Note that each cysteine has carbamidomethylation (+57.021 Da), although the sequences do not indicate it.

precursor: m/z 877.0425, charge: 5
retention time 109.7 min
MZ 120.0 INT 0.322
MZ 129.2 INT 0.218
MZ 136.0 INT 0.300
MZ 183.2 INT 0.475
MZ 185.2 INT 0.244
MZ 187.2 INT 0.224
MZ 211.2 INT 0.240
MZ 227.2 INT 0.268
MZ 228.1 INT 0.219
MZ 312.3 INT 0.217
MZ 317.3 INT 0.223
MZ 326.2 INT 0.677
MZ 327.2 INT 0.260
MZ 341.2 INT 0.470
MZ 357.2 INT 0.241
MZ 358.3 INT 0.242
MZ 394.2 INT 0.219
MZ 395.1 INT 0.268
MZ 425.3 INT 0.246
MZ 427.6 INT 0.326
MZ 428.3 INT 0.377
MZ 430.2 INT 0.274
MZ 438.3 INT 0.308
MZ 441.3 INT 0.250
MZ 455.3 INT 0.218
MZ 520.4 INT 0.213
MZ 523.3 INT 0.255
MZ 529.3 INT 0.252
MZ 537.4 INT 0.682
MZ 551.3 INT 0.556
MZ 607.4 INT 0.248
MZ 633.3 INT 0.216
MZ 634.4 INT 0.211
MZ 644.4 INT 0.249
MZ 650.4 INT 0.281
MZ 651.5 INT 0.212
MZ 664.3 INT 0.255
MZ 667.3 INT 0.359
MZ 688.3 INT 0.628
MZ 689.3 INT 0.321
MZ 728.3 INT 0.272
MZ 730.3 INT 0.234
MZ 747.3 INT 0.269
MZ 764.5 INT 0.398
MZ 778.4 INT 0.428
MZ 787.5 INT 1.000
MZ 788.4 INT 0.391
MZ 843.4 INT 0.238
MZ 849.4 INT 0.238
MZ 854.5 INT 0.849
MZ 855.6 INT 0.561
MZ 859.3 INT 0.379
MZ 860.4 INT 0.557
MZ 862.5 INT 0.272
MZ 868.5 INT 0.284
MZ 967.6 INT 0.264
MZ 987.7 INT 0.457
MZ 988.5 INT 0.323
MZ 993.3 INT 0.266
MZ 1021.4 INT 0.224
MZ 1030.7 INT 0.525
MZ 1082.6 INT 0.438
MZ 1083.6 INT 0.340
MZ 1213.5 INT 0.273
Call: ERAPYAVIGDATEEQHLSLHDNHFDNQPIDLPLDVLLGK as its M+1 isotope 25%; ER(cit)APYAVIGDATEEQHLSLHDNHFDNQPIDLPLDVLLGK 5%; none of these 70%
The extra dalton could be deamidation or an isotope peak.
Neutral mass: 4380.176 Da (M+1 peak)
Annotation (best match): immonium F (120.0), y1-H2O (129.2), immonium Y (136.0), y3 (317.3), b3 (357.2), b7^2 (394.2), y4 (430.2), y5 (529.3), y6 (644.4), b6 (688.3), b6+i (689.3), b21^3 (778.4), b7 (787.5), b7+i (788.4), y8 (854.5), y8+i (855.6), y9 (967.6), b26^3 (987.7), y10 (1082.6), y10+i (1083.6)

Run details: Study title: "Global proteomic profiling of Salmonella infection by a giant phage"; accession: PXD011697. The sample material stems from Salmonella phage SPN3US. Sample conditions: material: cells; medium: M9CA medium with glucose. Proteins were cut into peptides with trypsin. The instrument in this experiment was Orbitrap Fusion Lumos. The fragment scans are low resolution (about ±0.5 m/z).